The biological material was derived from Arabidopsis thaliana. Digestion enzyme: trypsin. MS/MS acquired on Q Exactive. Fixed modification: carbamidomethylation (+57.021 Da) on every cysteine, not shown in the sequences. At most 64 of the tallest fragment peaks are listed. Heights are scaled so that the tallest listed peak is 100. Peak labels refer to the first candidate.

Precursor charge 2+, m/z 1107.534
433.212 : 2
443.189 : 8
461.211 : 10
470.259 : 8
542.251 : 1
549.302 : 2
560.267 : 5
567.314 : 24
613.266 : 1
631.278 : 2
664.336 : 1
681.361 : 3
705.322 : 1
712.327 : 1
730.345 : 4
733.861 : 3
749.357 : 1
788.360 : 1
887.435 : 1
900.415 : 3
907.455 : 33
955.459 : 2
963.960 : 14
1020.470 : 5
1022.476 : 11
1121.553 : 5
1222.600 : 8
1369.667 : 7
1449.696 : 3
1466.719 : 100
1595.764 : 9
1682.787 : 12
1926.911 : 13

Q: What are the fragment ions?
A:
- y4, 470.259
- y5 +P, 567.314
- y6 +N, 681.361
- y8 +PE, 907.455
- y9 +D, 1022.476
- y10 +V, 1121.553
- y11 +T, 1222.600
- y12 +F, 1369.667
- y13 +P, 1466.719
- y13^2, 733.861
- y14 +E, 1595.764
- y15 +S, 1682.787
- y17 +PF, 1926.911
- y17^2, 963.960
- y5-H2O, 549.302
- y6-NH3, 664.336
- y13-NH3, 1449.696
- y17-NH3^2, 955.459
- b7-H2O, 730.345
- PFSEPF internal, 705.322

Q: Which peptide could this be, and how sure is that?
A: STVPFSEPFTVDPENPPPEK
Assignment confidence: confident, 99%
Other contenders: none found

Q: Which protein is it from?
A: NAD(P)-binding Rossmann-fold superfamily protein (At4g18810, F4JRN8), residues 551 to 570; it is shared, with other genes numbering 1.

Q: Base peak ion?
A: m/z 1466.719 is identified as y13, representing the last 13 residues (PFTVDPENPPPEK), charge 1+.